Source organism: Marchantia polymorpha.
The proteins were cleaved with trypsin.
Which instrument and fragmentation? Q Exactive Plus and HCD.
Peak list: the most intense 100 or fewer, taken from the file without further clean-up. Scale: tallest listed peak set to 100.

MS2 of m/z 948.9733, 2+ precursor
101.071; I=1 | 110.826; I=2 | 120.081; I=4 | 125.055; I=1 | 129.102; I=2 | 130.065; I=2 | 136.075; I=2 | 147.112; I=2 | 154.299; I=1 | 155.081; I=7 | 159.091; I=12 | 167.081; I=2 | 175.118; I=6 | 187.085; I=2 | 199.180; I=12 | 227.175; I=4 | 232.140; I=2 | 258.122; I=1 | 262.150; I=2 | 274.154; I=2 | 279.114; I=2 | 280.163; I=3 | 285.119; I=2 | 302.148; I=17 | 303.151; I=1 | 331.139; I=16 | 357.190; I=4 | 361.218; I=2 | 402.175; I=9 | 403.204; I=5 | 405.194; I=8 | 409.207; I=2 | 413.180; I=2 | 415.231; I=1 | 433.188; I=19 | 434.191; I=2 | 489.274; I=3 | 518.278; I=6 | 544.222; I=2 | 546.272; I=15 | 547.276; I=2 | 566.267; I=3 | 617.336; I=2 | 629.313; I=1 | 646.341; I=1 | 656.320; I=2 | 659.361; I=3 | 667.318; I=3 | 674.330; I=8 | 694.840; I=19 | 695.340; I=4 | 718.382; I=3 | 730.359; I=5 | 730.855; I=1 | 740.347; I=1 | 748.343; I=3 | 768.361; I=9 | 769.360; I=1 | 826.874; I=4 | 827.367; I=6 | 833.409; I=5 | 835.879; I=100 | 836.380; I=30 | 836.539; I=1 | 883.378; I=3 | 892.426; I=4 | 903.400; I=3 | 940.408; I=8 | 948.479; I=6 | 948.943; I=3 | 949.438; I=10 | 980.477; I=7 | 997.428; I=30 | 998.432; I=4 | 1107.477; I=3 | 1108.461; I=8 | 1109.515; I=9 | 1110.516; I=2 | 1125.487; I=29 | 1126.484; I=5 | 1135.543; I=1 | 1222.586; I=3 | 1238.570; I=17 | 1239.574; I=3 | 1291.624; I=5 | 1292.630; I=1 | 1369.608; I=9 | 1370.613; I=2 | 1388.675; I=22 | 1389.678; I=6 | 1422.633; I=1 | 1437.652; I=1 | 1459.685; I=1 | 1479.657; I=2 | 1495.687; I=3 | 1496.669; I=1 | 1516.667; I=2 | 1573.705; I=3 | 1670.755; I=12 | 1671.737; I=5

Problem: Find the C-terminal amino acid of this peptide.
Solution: R (arginine).

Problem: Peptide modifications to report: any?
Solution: No, there is none to report.

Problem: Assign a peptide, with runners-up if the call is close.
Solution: IIPGFMIQGGDTTYGNGR [90%]

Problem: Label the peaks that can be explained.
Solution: immonium Q 101.071, immonium F 120.081, immonium Y 136.075, internal PG 155.081, y(1) 175.118, a(2) 199.180, b(2) 227.175, y(2) 232.140, internal FM 279.114, internal PGF 302.148, internal PGF iso1 303.151, y(4) 403.204, internal IPGF 415.231, internal PGFM 433.188, internal PGFM iso1 434.191, internal PGFMI 546.272, internal PGFMI iso1 547.276, y(5) 566.267, b(6) 659.361, y(6) 667.318, internal PGFMIQ 674.330, y(7) 768.361, y(7) iso1 769.360, y(16)-H2O²⁺ 826.874, y(16)-NH3²⁺ 827.367, y(16)²⁺ 835.879, y(16)²⁺ iso1 836.380, y(17)²⁺ 892.426, y(9) 940.408, y(10) 997.428, y(10) iso1 998.432, y(11)-H2O 1107.477, y(11)-NH3 1108.461, y(11) 1125.487, y(11) iso1 1126.484, y(12) 1238.570, y(12) iso1 1239.574, y(13) 1369.608, y(13) iso1 1370.613, y(14) 1516.667, y(15) 1573.705, y(16) 1670.755

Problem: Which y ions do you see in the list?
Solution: y1, y2, y4, y5, y6, y7, y9, y10, y11, y12, y13, y14, y15, y16 and y17.

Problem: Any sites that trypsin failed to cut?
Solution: Zero missed sites.

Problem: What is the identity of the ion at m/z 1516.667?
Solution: It is y(14) at m/z 1516.667: the last 14 residues (FMIQGGDTTYGNGR), charge 1+.

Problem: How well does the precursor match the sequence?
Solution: The expected m/z is 948.9673, making the error +6.4 ppm.